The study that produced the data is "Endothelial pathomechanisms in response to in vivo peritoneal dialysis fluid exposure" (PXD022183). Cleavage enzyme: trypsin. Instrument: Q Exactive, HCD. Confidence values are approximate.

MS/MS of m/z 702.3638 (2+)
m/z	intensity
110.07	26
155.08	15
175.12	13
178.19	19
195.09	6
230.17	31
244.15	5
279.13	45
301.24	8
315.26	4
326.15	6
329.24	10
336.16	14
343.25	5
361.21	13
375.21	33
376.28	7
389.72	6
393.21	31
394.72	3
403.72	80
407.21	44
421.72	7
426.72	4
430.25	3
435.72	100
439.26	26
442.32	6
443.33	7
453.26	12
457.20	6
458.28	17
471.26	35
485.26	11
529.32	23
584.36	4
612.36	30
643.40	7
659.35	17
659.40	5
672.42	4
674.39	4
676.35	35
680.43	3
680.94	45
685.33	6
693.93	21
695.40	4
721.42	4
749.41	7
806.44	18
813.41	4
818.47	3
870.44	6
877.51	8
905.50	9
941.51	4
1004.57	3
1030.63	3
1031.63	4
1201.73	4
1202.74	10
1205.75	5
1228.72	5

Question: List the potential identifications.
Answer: {"[+229.1629]-IDAM[+15.9949]HGVVGPY": "confident"}

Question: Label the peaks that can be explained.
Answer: imm H = 110.07, whole tag = 230.17, y2 = 279.13, a1 = 315.26, y3 = 336.16, b1 = 343.25, b5^2 = 407.21, b6-H2O^2 = 426.72, b6^2 = 435.72, b2 = 458.28, b7^2 = 485.26, b3 = 529.32, b4-CH4SO = 612.36, b4 = 676.35, b5-CH4SO = 749.41, b6-CH4SO = 806.44, b5 = 813.41, b6 = 870.44, b7-CH4SO = 905.50, b8-CH4SO = 1004.57

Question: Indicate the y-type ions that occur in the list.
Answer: y2 and y3.

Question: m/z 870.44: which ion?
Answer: Ion b6 is the peak at m/z 870.44: the first 6 residues (IDAMHG), charge 1+.